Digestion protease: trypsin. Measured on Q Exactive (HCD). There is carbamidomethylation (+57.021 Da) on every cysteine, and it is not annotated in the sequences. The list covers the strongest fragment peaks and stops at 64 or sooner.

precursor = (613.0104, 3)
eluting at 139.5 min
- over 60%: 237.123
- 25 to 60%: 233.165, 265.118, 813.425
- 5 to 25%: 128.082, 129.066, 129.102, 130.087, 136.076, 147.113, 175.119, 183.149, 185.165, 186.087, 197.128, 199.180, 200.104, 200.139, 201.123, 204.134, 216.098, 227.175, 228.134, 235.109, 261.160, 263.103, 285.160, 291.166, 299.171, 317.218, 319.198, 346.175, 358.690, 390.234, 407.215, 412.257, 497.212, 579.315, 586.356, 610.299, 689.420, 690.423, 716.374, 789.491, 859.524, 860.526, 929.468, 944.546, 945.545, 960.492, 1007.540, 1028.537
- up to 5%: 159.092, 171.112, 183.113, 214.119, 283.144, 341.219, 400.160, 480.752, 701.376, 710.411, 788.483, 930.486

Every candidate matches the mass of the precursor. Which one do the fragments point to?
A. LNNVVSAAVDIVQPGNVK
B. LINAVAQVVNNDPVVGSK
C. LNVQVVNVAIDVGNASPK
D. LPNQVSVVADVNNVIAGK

B, LINAVAQVVNNDPVVGSK.

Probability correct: 0.99
Ion assignments: 129.102 y(1)-H2O, 130.087 y(1)-NH3, 147.113 y(1), 199.180 a(2), 227.175 b(2), 291.166 y(3), 341.219 b(3), 390.234 y(4), 412.257 b(4), 586.356 y(6), 701.376 y(7), 929.468 y(9), 1028.537 y(10)